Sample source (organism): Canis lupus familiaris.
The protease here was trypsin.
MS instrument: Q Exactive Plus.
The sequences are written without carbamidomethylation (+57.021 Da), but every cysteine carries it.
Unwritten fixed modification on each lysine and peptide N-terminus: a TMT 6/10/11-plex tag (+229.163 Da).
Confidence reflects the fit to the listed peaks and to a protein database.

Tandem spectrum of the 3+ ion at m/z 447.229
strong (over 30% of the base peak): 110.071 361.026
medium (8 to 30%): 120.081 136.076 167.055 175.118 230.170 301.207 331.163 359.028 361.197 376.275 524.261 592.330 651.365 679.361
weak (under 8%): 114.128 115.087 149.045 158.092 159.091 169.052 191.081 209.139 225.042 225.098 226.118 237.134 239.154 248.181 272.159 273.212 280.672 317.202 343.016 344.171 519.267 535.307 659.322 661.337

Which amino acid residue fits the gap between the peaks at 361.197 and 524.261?
Difference 163.064, in line with tyrosine (Y) (residue mass 163.063).

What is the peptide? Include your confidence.
AFSGSHYWR
Chance of being right: 99%

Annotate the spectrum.
y1+ +R 175.118 | y2+ +W 361.197 | y3+ +Y 524.261 | y4++ +H 331.163 | b1+ +A 301.207 | b3+ +FS 535.307 | b4+ +G 592.330 | b5+ +S 679.361 | y1-NH3+ 158.092 | y2-NH3+ 344.171 | a1+ 273.212 | a5+ 651.365 | SH internal 225.098 | H immonium 110.071 | F immonium 120.081 | Y immonium 136.076 | W immonium 159.091 | whole tag 230.170

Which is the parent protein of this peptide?
Hemopexin (HPX, A0A8C0T7L3), residues 272 to 280; the same sequence is also encoded elsewhere (other genes: 1).

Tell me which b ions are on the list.
b1, b3, b4 and b5.

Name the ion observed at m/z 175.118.
The signal at m/z 175.118 corresponds to y1+, namely the last residue (R), charge 1+.